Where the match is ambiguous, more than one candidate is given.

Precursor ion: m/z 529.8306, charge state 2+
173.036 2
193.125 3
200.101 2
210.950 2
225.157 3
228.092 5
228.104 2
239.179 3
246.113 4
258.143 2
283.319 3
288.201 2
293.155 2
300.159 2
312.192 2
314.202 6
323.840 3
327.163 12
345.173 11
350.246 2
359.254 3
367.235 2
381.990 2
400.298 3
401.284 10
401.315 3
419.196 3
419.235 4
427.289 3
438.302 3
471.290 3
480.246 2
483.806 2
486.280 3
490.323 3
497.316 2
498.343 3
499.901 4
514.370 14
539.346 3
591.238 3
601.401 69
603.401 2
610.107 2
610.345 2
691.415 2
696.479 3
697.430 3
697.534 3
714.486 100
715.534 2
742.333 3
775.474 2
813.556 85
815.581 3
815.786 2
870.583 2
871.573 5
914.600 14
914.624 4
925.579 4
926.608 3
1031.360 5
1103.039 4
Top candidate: (cam)-STVLSLLLR
Confidence: favoured, 80%
Could also be: something else [outside chance, 20%]
Fragment assignments: [(246.11, "b2"), (288.20, "y2"), (327.16, "b3-H2O"), (345.17, "b3"), (401.28, "y3"), (427.29, "LSLL internal"), (514.37, "y4"), (601.40, "y5"), (696.48, "y6-H2O"), (714.49, "y6"), (813.56, "y7"), (914.60, "y8")]

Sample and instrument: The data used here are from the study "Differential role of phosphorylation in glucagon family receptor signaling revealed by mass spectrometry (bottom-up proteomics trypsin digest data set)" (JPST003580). The sample derives from Homo sapiens. Sample details: strain: FreeStyle 293-F; material: cells; treatment: biotinylated GCGR agonist; dose: 1 µM; time: 10 min. Proteolytic enzyme: trypsin.